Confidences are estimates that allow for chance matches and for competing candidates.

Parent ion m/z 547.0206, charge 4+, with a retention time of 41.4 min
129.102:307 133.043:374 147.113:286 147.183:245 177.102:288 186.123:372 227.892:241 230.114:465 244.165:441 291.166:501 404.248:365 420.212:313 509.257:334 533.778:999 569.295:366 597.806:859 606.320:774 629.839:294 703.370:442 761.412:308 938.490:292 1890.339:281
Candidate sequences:
1. M[Oxidation]REIVH[Carbamidomethyl]VQAGQC[Carbamidomethyl]GNQIGSK (confidence 40%)
2. [Carbamidomethyl]-M[Oxidation]REIVHVQAGQC[Carbamidomethyl]GNQIGSK (confidence 15%)
3. M[Oxidation]RE[Carbamidomethyl]IVHVQAGQC[Carbamidomethyl]GNQIGSK (confidence 10%)
Observed mass: 2184.053 Da
Marked peaks for the first candidate: 533.778 (b8++); 597.806 (b10++); 291.166 (y3); 703.370 (y7); 133.043 (imm(C(cam))); 569.295 (b9++); 404.248 (y4); 420.212 (b6++); 129.102 (y1-H2O); 938.490 (b7); 147.113 (y1)

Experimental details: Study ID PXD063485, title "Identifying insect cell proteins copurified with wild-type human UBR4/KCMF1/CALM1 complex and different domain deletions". Organism(s): Trichoplusia ni. The digest was prepared with trypsin. The fragmentation method was HCD, and the measurements were made on Orbitrap Exploris 480.